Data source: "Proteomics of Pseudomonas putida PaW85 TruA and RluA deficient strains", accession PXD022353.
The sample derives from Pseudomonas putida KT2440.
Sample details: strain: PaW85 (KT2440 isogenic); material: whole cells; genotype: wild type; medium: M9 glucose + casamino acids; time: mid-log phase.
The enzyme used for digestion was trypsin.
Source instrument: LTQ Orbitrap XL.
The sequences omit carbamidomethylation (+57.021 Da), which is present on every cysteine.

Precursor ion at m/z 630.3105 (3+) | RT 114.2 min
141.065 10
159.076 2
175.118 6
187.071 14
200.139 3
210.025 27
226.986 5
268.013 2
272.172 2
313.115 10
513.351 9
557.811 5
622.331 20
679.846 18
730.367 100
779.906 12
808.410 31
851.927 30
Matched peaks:
175.118: y1
272.172: y2
557.811: y10++
622.331: y11++
679.846: y12++
730.367: y13++
779.906: y14++
808.410: y15++
851.927: y16++
187.071: b2
313.115: b4-H2O
159.076: a2
Assignment: ADSGVTDEAMATAQLRPR
Probability correct: 99%
Other possibilities: none close
Bonds covered: 9 of 17
Precursor neutral mass: 1887.910 Da
Stretches of unproven order: A1-D2, A9-R16